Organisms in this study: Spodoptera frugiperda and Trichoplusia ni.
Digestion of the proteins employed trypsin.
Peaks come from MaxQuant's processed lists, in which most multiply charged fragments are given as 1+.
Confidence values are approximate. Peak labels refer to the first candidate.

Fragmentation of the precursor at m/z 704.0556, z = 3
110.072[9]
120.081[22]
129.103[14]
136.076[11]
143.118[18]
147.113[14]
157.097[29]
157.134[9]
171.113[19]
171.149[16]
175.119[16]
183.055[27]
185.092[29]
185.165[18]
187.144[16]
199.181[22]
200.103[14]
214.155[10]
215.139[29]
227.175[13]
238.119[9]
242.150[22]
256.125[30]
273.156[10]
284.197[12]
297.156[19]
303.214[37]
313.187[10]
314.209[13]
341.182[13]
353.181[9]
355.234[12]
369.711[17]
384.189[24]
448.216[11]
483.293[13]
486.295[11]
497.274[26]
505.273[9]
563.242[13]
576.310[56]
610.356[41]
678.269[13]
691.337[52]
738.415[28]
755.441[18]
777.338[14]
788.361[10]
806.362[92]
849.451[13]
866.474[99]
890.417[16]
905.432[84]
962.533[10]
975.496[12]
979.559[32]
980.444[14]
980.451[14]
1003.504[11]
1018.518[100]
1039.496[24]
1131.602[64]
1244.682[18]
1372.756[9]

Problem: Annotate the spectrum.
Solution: y1 +K = 147.11, y2 +R = 303.21, y4 +SD = 505.27, y5 +A = 576.31, y6 +D = 691.34, y7 +D = 806.36, y8 +V = 905.43, y9 +L = 1018.52, y10 +I = 1131.60, y11 +I = 1244.68, y12 +Q = 1372.76, b2 +SP = 185.09, b4 +AQ = 384.19, b5 +L = 497.27, b6 +L = 610.36, b7 +Q = 738.42, b8 +Q = 866.47, b9 +I = 979.56, y1-H2O = 129.10, y7-H2O = 788.36, b3-H2O = 238.12, b8-NH3 = 849.45, b9-NH3 = 962.53, a2 = 157.10, LL-CO internal = 199.18, AQ internal = 200.10, QL-CO internal = 214.16, LL internal = 227.18, QL internal = 242.15, PAQ internal = 297.16, AQL internal = 313.19, QLL internal = 355.23, QLLQ internal = 483.29

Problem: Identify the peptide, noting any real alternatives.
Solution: SPAQLLQQIILVDDASDRK (fairly high, 95%)

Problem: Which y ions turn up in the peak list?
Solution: y1, y2, y4, y5, y6, y7, y8, y9, y10, y11 and y12.

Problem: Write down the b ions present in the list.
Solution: b2, b4, b5, b6, b7, b8 and b9.